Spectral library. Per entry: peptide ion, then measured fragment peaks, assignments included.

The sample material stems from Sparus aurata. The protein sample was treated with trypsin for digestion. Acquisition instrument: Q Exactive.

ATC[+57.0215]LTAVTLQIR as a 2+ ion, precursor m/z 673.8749
101.071 22 <immonium Q>, 102.055 16
110.071 26, 119.081 15
120.080 26, 129.102 46
130.086 13, 133.042 42 <immonium C(cam)>
136.075 37, 143.117 16
145.096 10 <a2>, 147.112 28
155.081 12 <b2-H2O>, 157.133 13
159.091 13, 171.112 10
173.091 14 <b2>, 173.127 14
175.118 36 <y1>, 183.112 9
185.164 39, 187.143 25
195.075 10, 197.127 13
198.086 10, 201.122 19
212.102 14, 213.158 34
214.117 39, 215.138 21
224.102 18, 230.112 32
242.148 9, 244.164 24
246.125 27, 252.107 10
274.120 11, 284.195 16
311.169 10, 315.110 40 <b3-H2O>
325.185 11, 327.201 18
333.121 19 <b3>, 355.195 12
357.156 9 <internal-TC[+57.0215]L-H2O>, 375.166 13 <internal-TC[+57.0215]L>
381.223 11, 506.280 13
529.341 10 <y4>, 630.389 38 <y5>
631.335 17, 679.314 12
681.317 9, 729.457 37 <y6>
744.421 16, 800.493 56 <y7>
901.541 100 <y8>, 906.444 17
907.485 21, 950.526 14
1011.553 12, 1014.625 26 <y9>
1134.643 15, 1174.652 10 <y10>
Match confidence: 99%